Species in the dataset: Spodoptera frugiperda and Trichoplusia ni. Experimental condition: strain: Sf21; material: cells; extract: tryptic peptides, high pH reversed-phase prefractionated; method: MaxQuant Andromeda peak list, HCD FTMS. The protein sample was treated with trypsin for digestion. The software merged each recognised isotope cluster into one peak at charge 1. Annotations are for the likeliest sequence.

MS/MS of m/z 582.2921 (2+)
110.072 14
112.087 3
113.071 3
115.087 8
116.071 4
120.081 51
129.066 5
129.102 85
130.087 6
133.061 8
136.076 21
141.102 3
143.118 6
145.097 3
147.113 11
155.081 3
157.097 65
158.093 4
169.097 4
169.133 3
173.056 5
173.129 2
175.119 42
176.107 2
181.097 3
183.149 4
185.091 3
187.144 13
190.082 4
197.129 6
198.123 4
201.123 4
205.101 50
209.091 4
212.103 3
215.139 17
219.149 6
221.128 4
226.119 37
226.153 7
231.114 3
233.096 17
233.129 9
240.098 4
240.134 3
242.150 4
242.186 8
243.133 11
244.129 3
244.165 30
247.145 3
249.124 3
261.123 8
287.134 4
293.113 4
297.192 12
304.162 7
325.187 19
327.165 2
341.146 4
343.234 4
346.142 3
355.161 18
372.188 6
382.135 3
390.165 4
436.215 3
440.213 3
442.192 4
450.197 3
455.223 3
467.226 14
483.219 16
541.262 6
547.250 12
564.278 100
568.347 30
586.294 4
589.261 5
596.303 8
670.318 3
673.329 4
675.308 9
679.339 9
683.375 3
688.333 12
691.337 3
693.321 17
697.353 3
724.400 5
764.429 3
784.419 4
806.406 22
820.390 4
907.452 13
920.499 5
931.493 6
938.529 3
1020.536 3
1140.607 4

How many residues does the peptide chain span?
Number of residues: 11.

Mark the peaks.
- y1, 147.113
- y2, 244.165
- y3, 343.234
- y6, 568.347
- y7, 683.375
- y8, 784.419
- y9, 931.493
- b2, 233.096
- y1-18, 129.102
- y1-17, 130.087
- a2, 205.101
- immonium F, 120.081

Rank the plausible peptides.
* TMFTDPGAVPK (very strong)

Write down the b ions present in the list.
b2.

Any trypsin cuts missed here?
No missed cleavages.